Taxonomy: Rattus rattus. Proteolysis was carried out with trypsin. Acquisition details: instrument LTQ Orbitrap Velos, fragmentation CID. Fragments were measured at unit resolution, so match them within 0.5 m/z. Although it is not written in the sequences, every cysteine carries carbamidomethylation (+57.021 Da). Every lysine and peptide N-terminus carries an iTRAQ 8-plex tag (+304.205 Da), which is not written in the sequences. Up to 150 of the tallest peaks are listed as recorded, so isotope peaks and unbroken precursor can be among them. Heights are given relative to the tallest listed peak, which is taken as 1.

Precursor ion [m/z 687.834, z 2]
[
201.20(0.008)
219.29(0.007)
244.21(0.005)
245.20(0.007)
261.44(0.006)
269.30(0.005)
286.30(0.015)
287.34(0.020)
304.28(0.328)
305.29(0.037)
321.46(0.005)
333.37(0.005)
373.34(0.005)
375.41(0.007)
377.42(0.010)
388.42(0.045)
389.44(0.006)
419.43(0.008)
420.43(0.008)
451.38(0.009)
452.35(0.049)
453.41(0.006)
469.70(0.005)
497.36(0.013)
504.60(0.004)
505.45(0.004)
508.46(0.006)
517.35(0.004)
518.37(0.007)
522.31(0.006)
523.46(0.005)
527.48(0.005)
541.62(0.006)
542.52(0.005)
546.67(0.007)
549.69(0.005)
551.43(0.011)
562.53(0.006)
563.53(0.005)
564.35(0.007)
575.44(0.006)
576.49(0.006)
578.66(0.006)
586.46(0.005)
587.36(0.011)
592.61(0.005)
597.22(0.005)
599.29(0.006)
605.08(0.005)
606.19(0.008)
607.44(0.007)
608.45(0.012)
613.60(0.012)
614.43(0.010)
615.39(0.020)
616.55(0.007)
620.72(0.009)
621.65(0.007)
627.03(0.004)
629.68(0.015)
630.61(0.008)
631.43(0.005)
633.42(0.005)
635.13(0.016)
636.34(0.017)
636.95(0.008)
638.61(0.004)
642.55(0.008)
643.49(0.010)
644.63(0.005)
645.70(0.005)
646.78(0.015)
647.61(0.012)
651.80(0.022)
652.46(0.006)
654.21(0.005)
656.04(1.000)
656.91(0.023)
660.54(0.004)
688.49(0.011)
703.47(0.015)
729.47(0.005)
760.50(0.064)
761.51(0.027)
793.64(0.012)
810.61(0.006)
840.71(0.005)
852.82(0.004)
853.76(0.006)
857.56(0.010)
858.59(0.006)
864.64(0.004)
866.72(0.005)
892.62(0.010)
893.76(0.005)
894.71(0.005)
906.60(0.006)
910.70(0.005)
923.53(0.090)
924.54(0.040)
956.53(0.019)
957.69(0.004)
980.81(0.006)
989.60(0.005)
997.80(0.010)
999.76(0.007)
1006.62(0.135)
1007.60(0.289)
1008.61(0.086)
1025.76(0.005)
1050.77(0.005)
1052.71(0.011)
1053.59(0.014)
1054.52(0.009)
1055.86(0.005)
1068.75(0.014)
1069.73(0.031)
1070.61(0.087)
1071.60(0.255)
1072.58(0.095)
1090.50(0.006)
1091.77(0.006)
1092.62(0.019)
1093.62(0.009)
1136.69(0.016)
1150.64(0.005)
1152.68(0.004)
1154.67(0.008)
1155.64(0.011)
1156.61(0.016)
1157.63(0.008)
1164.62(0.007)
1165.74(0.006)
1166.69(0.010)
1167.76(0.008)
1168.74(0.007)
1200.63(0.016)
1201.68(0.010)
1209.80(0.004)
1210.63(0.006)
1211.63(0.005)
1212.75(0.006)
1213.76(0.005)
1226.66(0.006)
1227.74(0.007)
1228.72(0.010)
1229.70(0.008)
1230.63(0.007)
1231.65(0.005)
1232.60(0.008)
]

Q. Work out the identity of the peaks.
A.
304.28,y2+ +ER
760.50,y7+
923.53,y8+ +Y
452.35,b1+ +M(ox)
1071.60,b7+
287.34,y2-NH3+
453.41,b1+ M+1
761.51,y7+ M+1
924.54,y8+ M+1
1072.58,b7+ M+1

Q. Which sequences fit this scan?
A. {"M(ox)YGGQVDER": "99%"}